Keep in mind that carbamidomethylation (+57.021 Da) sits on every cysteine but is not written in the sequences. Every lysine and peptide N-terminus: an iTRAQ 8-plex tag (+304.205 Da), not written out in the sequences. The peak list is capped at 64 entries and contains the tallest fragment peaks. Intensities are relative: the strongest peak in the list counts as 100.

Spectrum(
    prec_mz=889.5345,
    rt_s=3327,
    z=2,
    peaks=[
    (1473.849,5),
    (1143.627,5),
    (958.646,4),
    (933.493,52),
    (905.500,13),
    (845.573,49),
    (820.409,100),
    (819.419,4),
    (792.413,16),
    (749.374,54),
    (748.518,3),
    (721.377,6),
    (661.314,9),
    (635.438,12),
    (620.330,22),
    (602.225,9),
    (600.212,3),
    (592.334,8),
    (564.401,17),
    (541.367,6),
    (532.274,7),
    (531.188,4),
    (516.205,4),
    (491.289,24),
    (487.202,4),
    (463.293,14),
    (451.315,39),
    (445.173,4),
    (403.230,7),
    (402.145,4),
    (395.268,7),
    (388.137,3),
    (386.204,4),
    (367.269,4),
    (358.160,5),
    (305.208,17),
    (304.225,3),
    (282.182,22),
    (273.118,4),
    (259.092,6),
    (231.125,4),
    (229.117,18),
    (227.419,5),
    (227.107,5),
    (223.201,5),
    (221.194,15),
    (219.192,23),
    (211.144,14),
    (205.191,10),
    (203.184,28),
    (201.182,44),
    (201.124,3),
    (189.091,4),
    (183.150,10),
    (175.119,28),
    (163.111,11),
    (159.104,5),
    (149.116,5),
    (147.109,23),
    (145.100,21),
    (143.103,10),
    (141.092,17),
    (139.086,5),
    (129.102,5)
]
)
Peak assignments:
* 183.150 = int(IP-CO)
* 211.144 = int(IP)
* 259.092 = int(EE)
* 282.182 = int(AIP)
* 305.208 = intact tag
* 451.315 = y1+
* 463.293 = a1+
* 491.289 = b1+
* 564.401 = y2+
* 592.334 = a2+
* 620.330 = b2+
* 635.438 = y3+
* 721.377 = a3+
* 748.518 = y4+
* 749.374 = b3+
* 792.413 = a4+
* 820.409 = b4+
* 845.573 = y5+
* 905.500 = a5+
* 933.493 = b5+
* 958.646 = y6+
* 1143.627 = b7+
Rank 1: WEEAIPLALK
Probability: 99%
Mass error: -3.1 ppm
Intensity explained: 56%
Bond coverage: 9 of 9
Order not fixed by the main ion series: none

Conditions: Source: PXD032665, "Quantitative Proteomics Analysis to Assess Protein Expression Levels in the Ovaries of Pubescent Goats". The specimen is from Capra hircus. Sample conditions: strain: Anhui white goat; material: ovary; itraq mix: prepubertal and pubertal ovaries. Protein cleavage by trypsin. Acquisition was done on Q Exactive HF.